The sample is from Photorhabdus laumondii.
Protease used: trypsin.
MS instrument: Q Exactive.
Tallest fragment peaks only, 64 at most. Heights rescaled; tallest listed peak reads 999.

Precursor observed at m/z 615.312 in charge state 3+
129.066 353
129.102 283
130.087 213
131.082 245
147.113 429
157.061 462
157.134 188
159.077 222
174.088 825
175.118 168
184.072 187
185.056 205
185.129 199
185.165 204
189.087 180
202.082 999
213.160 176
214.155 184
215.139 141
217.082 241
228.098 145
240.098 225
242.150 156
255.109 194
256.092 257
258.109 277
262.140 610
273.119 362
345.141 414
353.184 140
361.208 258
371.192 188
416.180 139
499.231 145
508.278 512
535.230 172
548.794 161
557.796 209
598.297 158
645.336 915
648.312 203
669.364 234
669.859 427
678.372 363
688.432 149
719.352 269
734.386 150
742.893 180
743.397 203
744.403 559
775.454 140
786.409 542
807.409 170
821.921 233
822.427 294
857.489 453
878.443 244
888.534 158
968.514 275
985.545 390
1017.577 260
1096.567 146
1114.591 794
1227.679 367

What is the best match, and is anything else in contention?
1) NSASEQIEQLVHFVDK	confident, 99%

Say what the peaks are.
y1-H2O: 129.10
y1-NH3: 130.09
SA-CO internal: 131.08
y1: 147.11
SA internal: 159.08
a2: 174.09
b2-H2O: 184.07
b2-NH3: 185.06
LV-CO internal: 185.17
SE-CO internal: 189.09
b2: 202.08
LV internal: 213.16
QI-CO internal: 214.16
SE internal: 217.08
EQ-H2O internal: 240.10
QI internal: 242.15
b3-H2O: 255.11
b3-NH3: 256.09
EQ internal: 258.11
y2: 262.14
b3: 273.12
SEQ internal: 345.14
EQI-H2O internal: 353.18
y3: 361.21
EQI internal: 371.19
ASEQ internal: 416.18
HFVD internal: 499.23
y4: 508.28
y9-H2O 2+: 548.79
y9 2+: 557.80
y5: 645.34
y11-H2O 2+: 669.36
y11-NH3 2+: 669.86
y11 2+: 678.37
y12-NH3 2+: 734.39
y12 2+: 742.89
y12 2+ isotope: 743.40
y6: 744.40
y13 2+: 786.41
y14 2+: 821.92
y14 2+ isotope: 822.43
y7: 857.49
y8-NH3: 968.51
y8: 985.55
y9-H2O: 1096.57
y9: 1114.59
y10: 1227.68

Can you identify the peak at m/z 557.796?
m/z 557.796 corresponds to y9 2+, i.e. the last 9 residues (EQLVHFVDK), charge 2+.

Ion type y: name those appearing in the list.
y1, y2, y3, y4, y5, y6, y7, y8, y9, y10, y11, y12, y13 and y14.